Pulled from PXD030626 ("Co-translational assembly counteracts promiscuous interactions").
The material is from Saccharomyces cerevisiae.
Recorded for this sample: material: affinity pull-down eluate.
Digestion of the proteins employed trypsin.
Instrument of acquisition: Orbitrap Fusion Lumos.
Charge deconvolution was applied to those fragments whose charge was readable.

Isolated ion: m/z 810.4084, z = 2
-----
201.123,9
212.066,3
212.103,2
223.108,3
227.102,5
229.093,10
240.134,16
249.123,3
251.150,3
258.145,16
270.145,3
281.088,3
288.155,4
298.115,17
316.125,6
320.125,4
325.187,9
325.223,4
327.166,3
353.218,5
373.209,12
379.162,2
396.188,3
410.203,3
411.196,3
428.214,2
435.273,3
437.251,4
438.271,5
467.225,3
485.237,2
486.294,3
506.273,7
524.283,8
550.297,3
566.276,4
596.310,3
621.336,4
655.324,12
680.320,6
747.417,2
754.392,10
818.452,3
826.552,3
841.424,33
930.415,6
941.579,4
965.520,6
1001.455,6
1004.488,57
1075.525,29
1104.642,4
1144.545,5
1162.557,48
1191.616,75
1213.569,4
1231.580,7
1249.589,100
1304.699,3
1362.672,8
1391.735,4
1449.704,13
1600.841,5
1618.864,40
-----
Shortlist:
- GISISSAYSVMSYVR - secure, 99%
Elemental formula: C71H114N18O23S | Mass error: -0.2 ppm | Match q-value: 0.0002 | Source protein: SEC14 cytosolic factor (SEC14, P24280) | Observed mass: 1618.802 Da | Stretches of unproven order: G1-I2, Y13-R15
Explained peaks:
y11 1249.59
y8 1004.49
y10 1162.56
y7 841.42
y9 1075.53
b3 258.15
b3-H2O 240.13
y13 1449.70
y5 655.32
y6 754.39
IS internal 201.12
y12 1362.67
y4 524.28
y11-H2O 1231.58
y4-H2O 506.27
b4-H2O 353.22
y10-H2O 1144.55
SIS internal 288.16
y3 437.25
SIS-H2O internal 270.15